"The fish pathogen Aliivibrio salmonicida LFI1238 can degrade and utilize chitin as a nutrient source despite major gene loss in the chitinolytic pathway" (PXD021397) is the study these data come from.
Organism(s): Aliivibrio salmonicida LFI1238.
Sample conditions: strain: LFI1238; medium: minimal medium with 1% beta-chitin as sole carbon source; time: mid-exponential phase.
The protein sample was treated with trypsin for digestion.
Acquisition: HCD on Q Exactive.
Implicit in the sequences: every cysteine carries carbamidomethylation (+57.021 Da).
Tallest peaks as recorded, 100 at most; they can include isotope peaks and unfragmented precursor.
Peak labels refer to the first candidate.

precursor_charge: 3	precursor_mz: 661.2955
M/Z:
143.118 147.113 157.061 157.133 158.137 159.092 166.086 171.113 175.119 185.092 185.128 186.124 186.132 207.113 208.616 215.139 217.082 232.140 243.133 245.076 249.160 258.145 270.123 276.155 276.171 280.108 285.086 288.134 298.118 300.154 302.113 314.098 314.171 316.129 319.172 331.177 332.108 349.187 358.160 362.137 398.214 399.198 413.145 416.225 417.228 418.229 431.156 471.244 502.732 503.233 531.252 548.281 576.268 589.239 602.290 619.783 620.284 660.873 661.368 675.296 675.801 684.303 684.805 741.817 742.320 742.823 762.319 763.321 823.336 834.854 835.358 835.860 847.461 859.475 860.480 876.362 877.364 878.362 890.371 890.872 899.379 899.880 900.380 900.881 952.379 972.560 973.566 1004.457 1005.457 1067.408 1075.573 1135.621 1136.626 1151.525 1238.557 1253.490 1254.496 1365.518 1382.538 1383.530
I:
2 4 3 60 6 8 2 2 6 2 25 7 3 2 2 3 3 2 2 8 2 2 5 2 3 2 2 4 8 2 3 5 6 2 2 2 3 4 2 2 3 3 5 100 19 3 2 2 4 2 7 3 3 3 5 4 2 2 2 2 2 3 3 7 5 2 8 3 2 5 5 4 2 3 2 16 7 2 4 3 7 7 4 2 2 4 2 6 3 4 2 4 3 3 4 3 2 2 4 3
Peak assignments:
y1: 175.119
y2: 232.140
y3: 319.172
y4: 416.225
y4 2+: 208.616
y5: 531.252
y6: 602.290
y7: 762.319
y8: 876.362
y9: 1004.457
y9 2+: 502.732
y10: 1151.525
y10 2+: 576.268
y11: 1238.557
y11 2+: 619.783
y12 2+: 684.303
y13 2+: 741.817
y14 2+: 834.854
y15 2+: 899.379
b2: 185.128
b3: 314.171
y4-H2O: 398.214
y4-NH3: 399.198
y12-H2O 2+: 675.296
y15-H2O 2+: 890.371
a2: 157.133
internal PS: 185.092
internal IE-CO: 215.139
internal ES: 217.082
internal IE: 243.133
internal DE: 245.076
internal FK: 276.171
internal EW-CO: 288.134
internal EW-H2O: 298.118
internal WD: 302.113
internal DES-H2O: 314.098
internal EW: 316.129
internal DES: 332.108
internal EWD-H2O: 413.145
internal EWD: 431.156
immonium W: 159.092
a2 isotope: 158.137
b2 isotope: 186.132
y4 isotope: 417.228
y4 2nd isotope: 418.229
y9 2+ isotope: 503.233
y11 2+ isotope: 620.284
y12-H2O 2+ isotope: 675.801
y12 2+ isotope: 684.805
y13 2+ isotope: 742.320
y13 2+ 2nd isotope: 742.823
y7 isotope: 763.321
y14 2+ isotope: 835.358
y14 2+ 2nd isotope: 835.860
y8 isotope: 877.364
y8 2nd isotope: 878.362
y15-H2O 2+ isotope: 890.872
y15 2+ isotope: 899.880
y15 2+ 2nd isotope: 900.380
y15 2+ 3rd isotope: 900.881
y9 isotope: 1005.457
Best match: AIEWDESFKNCADPSGR
Match probability: 99%
Modifications: only the fixed ones; Precursor error: +0.5 ppm; Cleavages seen: 15 of 16; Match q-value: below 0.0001; Protein match: asparagine synthase (glutamine-hydrolyzing) (asnB, B6EHL2); Protein positions: 528-544; Species: Aliivibrio salmonicida